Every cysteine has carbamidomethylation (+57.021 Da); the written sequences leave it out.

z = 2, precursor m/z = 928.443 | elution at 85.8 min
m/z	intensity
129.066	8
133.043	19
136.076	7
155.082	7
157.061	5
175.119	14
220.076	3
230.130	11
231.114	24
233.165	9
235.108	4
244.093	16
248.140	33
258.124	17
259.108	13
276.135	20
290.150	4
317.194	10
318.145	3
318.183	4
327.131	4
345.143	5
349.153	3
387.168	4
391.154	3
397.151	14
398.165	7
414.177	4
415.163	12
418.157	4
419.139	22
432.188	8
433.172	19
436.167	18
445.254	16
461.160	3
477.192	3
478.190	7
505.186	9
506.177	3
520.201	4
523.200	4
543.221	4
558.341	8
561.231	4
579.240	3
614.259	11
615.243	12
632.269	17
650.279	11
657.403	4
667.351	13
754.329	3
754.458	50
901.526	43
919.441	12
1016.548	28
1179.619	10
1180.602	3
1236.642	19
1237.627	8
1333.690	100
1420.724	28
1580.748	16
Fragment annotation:
133.043 immonium C(cam)
136.076 immonium Y
155.082 internal-PG
175.119 y1
248.140 a2
258.124 b2-H2O
259.108 b2-NH3
276.135 b2
317.194 y3
318.145 internal-PGY
418.157 b3-H2O
419.139 b3-NH3
433.172 internal-PGYD
436.167 b3
445.254 y4
505.186 b4-H2O
506.177 b4-NH3
523.200 b4
558.341 y5
657.403 y6
667.351 y12++
754.458 y7
901.526 y8
919.441 p-H2O++
1016.548 y9
1179.619 y10
1236.642 y11
1333.690 y12
1420.724 y13
1580.748 y14
Match: QFCSPGYDFPVIQAAR (99%)
Modifications: only the fixed ones | Elemental formula: C84H122N22O24S | Calculated mass: 1854.8723 Da | Matched intensity: 70% | Bond coverage: 13 of 15 | Organism: Paracoccus denitrificans | Observed mass: 1854.871 Da | Order not shown by the fragments: Q1-F2

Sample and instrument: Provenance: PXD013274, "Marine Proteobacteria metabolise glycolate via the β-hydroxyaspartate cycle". Organism of origin: Paracoccus denitrificans PD1222. Sample details: strain: PD1222; material: cells; time: mid-exponential phase; extract: SDS lysate, tryptic peptides (SP3). The protein sample was treated with trypsin for digestion. Mass spectrometer used: Q Exactive.